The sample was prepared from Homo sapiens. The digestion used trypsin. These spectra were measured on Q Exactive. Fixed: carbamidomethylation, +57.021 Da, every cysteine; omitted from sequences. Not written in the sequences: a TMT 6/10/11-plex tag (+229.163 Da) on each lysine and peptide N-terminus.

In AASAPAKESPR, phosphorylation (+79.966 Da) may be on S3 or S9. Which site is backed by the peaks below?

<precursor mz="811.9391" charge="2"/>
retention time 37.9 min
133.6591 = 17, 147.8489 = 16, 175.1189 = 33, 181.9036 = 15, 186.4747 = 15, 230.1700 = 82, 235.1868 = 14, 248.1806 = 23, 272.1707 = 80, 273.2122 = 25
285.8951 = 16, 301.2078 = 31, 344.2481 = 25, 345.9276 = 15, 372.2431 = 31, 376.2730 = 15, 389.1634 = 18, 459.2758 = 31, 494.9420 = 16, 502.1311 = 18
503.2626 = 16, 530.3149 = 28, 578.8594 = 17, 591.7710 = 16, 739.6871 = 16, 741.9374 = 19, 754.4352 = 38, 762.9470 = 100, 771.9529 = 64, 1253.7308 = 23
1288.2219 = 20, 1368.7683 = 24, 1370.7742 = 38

The fragment evidence, b3 at 459.2758 and b4 at 530.3149, agrees with S9 but not with S3. S9 is the site: AASAPAKES[Phospho]PR.

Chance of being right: 99%
Peaks accounted for:
- y1, 175.1189
- tag ion, 230.1700
- y2, 272.1707
- a1, 273.2122
- b1, 301.2078
- a2, 344.2481
- b2, 372.2431
- b3, 459.2758
- b4, 530.3149
- precursor-H3PO4++, 762.9470
- b9-H3PO4, 1253.7308